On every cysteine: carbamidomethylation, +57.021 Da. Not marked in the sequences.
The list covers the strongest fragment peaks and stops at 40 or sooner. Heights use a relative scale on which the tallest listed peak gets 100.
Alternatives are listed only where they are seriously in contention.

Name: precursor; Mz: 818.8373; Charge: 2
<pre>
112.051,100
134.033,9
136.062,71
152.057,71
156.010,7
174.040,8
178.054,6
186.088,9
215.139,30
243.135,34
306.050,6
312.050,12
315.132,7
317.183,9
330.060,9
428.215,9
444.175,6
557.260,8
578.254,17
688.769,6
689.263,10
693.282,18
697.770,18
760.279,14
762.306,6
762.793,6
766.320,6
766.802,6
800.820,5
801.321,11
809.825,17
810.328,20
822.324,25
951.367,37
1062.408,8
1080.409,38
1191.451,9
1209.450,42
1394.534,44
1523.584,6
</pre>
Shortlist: {"LEGQEEEEDNRDSS": "confident, 99%"}
Mods: none
Precursor mass error: +6.4 ppm
Explained intensity: 54%
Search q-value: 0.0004
Source protein: Chromogranin-A (CHGA, P10645)
Position in protein: 358-371
Taxon: Homo sapiens
Peptide ends: one end was not made by the enzyme
Stretches of unproven order: G3-Q4, N10-S14
Peak labels: 186.088 -> internal GQ; 215.139 -> a_2; 243.135 -> b_2; 315.132 -> internal EGQ; 428.215 -> b_4; 444.175 -> internal EGQE; 557.260 -> b_5; 578.254 -> y_5; 688.769 -> y_12-H2O^2; 689.263 -> y_12-NH3^2; 693.282 -> y_6; 697.770 -> y_12^2; 809.825 -> parent-H2O^2; 810.328 -> parent-NH3^2; 822.324 -> y_7; 951.367 -> y_8; 1062.408 -> y_9-H2O; 1080.409 -> y_9; 1191.451 -> y_10-H2O; 1209.450 -> y_10; 1394.534 -> y_12; 1523.584 -> y_13

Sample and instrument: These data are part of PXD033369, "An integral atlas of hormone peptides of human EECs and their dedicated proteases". The sample comes from Homo sapiens. The sample: genotype: wild type. The proteins underwent trypsin digestion. Data acquired on Orbitrap Exploris 480.